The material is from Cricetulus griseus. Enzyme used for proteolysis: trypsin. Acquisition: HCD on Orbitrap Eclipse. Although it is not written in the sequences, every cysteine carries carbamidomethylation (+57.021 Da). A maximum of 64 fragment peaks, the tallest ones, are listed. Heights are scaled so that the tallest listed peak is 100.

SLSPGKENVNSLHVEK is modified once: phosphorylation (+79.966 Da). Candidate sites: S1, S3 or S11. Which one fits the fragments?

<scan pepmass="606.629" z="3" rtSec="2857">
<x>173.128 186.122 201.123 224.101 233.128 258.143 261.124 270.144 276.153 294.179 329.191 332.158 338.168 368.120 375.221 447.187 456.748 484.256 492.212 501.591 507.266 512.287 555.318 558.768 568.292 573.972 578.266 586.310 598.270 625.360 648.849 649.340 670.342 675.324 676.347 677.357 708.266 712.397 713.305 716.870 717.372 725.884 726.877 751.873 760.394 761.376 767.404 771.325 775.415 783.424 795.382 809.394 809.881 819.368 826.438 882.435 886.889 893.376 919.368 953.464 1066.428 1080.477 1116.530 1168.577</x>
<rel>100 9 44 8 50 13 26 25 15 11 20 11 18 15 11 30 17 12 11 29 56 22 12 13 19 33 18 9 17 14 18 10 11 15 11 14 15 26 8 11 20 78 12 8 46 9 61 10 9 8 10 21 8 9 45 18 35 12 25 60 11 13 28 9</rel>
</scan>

A fit to b2 at 201.123 and y14++ at 809.394 is obtained with S3 and not with S1. Modification at S3 explains b8++ at 447.187, y13++ at 725.884 and y7 at 826.438; modification at S11 does not. SLS(ph)PGKENVNSLHVEK, modified at S3.

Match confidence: secure, 99%
Annotation: 276.153 (y2) | 375.221 (y3) | 512.287 (y4) | 625.360 (y5) | 712.397 (y6) | 826.438 (y7) | 1168.577 (y10) | 648.849 (y11++) | 677.357 (y12++) | 725.884 (y13++) | 484.256 (y13+++) | 809.394 (y14++) | 201.123 (b2) | 368.120 (b3) | 893.376 (b8) | 447.187 (b8++) | 258.143 (y2-H2O) | 716.870 (y13-H2O++) | 717.372 (y13-NH3++) | 760.394 (y14-H3PO4++) | 270.144 (b3-H3PO4) | 173.128 (a2) | 573.972 (p-H3PO4+++) | 186.122 (int GK)